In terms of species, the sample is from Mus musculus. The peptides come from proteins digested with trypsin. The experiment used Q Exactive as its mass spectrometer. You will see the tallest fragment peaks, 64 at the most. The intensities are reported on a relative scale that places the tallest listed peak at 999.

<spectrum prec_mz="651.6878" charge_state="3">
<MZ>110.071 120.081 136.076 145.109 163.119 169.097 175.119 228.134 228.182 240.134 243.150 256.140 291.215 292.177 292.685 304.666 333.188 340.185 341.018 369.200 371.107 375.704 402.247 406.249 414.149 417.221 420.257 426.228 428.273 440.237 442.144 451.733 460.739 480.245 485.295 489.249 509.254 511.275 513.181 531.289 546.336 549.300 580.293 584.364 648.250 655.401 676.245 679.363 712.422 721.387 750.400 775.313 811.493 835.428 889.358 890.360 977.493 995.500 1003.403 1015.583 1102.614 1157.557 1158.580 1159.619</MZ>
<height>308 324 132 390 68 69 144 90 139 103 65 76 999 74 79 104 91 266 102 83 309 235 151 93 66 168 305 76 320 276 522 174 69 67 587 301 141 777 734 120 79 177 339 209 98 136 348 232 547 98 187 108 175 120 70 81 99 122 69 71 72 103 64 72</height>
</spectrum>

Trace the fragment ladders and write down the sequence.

The precursor at m/z 651.6878, charge 3+, has a neutral mass of 1952.042 Da.

y series, read from the C-terminus, starting from water plus a proton (19.018):
y1 291.215: +272.197 = K(+144.10)
y2 428.273: +137.058 = H
y3 485.295: +57.022 = G
y4 584.364: +99.069 = V
y5 655.401: +71.037 = A
y6 712.422: +57.021 = G
y7 811.493: +99.071 = V
y9 1015.583: +204.090 = possibly F + G
y10 1102.614: +87.031 = S
Difference between MH+ and the last y ion: 850.43 = an unresolved gap

With a proton (1.007) as the starting point, the b ladder from the N-terminus reads:
b2 369.200: +368.193 = possibly H + S, after taking off the terminal +144.10
b3 440.237: +71.037 = A
b4 511.275: +71.038 = A
b6 679.363: +168.088 = possibly A + P
b7 750.400: +71.037 = A
b? 995.500: +245.100 = possibly M + N

b 750.400 plus y 1102.614 differs from the neutral mass plus two protons by 101.04 = T
b 995.500 plus y 1015.583 differs from the neutral mass plus two protons by 57.03 = G
b 995.500 plus y 811.493 differs from the neutral mass plus two protons by 147.06 = F

That gives (368.193 Da)AA(168.088 Da)ATSGFVGAVGHK[iTRAQ4plex]; these steps do not settle the rest.

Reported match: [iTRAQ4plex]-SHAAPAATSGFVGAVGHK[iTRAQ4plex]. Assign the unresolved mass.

368.193 = [iTRAQ4plex]-SH (calculated 368.193)
168.088 = PA (calculated 168.090)
The peptide's calculated mass is 1952.047 Da.

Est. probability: 99%
Fragment ions:
291.215: y1
428.273: y2
485.295: y3
243.150: y3 2+
584.364: y4
292.685: y4 2+
655.401: y5
712.422: y6
811.493: y7
406.249: y7 2+
1015.583: y9
1102.614: y10
369.200: b2
440.237: b3
511.275: b4
256.140: b4 2+
304.666: b5 2+
679.363: b6
340.185: b6 2+
750.400: b7
375.704: b7 2+
426.228: b8 2+
995.500: b10
417.221: b8-H2O 2+
460.739: b9-H2O 2+
977.493: b10-H2O
489.249: b10-H2O 2+
169.097: internal-AP
228.134: internal-VGA
240.134: internal-AAP
110.071: immonium H
120.081: immonium F
145.109: intact tag